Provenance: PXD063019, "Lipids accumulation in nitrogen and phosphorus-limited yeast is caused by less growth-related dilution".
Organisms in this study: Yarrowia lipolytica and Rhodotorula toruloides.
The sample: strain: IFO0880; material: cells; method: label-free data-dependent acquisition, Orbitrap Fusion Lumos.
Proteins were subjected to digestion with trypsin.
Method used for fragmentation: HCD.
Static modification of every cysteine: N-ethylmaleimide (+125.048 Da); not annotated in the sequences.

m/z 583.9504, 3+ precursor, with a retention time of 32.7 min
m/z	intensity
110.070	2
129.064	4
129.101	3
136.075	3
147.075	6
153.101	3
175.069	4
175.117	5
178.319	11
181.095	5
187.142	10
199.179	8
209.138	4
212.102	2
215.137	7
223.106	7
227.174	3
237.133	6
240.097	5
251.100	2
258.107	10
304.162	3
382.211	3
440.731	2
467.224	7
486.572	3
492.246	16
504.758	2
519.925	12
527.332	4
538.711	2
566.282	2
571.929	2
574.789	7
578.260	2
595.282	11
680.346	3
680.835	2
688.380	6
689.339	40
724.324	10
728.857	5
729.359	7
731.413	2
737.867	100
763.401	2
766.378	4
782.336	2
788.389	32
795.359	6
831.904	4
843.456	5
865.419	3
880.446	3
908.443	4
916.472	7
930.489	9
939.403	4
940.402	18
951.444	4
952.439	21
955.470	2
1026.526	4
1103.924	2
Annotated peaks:
175.117: y1
304.162: y2
467.224: y3
595.282: y4
724.324: y5
795.359: y6
908.443: y7
689.339: y11 2+
737.867: y12 2+
492.246: y12 3+
788.389: y13 2+
831.904: y14 2+
175.069: b2
955.470: b9
1026.526: b10
578.260: y4-NH3
728.857: y12-H2O 2+
729.359: y12-NH3 2+
258.107: b3-H2O
504.758: b10-H2O 2+
147.075: a2
136.075: immonium Y
Best match: SSTPPRTDLAEQYER 0.99
Modifications: none
Share of listed intensity explained: 56%
Bonds covered: 11 of 14
Neutral mass: 1748.829 Da
Order not fixed by the main ion series: P5-D8